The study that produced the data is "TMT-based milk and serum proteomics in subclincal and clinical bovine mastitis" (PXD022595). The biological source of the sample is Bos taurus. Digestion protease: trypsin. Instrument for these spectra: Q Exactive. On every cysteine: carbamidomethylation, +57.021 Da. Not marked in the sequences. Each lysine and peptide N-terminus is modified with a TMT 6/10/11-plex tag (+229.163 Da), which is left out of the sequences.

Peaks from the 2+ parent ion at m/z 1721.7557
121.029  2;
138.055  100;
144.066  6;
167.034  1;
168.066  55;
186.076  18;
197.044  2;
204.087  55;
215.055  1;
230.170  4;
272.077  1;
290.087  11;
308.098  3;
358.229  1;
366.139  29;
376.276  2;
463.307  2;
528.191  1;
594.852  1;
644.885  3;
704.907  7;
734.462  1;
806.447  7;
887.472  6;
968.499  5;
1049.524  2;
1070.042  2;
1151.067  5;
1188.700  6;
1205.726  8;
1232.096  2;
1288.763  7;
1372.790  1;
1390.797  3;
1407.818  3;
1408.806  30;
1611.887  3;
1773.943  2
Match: QN(+2236.76)GTLSK [probable]
Precursor error: +4.8 ppm
Explained intensity: 90%
Bond coverage: 4 of 6
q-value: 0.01
Precursor neutral mass: 3441.497 Da
Peak labels: ox HexNAc fragment at 138.06 | ox HexNAc fragment at 144.07 | ox HexNAc-2H2O at 168.07 | ox HexNAc-H2O at 186.08 | ox HexNAc at 204.09 | intact tag at 230.17 | ox NeuGc-H2O at 290.09 | ox NeuGc at 308.10 | b1+ at 358.23 | ox HexHexNAc at 366.14 | y1+ at 376.28 | y2+ at 463.31 | ox Hex2HexNAc at 528.19 | Y1++ at 704.91 | y5+ at 734.46 | Y2++ at 806.45 | Y3++ at 887.47 | Y4++ at 968.50 | Y5++ at 1049.52 | Y0+ at 1205.73 | Y1+ at 1408.81 | Y2+ at 1611.89 | Y3+ at 1773.94